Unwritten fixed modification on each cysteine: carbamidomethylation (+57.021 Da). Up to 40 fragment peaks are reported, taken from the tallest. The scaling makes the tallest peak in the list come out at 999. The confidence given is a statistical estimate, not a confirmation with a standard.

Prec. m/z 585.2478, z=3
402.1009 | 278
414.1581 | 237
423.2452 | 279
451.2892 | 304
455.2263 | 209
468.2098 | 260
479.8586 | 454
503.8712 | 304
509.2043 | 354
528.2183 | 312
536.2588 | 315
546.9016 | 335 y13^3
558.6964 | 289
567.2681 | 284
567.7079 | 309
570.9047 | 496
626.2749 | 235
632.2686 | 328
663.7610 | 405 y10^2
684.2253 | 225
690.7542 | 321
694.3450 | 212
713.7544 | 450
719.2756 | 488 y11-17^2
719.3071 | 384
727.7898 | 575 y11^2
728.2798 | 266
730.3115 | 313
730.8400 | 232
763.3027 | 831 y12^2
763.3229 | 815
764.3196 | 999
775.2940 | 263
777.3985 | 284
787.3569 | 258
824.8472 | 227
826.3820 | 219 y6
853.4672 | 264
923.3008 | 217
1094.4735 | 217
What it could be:
  DLAQY(ph)DAAHHEEFK | 90%
Chemical formula: C74H105N20O28P
Error: +4.0 ppm
Explained intensity: 20%
Cleavages seen: 5 of 13

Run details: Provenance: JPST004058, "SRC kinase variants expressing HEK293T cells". The sample was prepared from Homo sapiens. Conditions of this sample: strain: HEK293T; material: cell lysate; extract: TiO2 phosphopeptide enrichment. The peptides come from proteins digested with trypsin.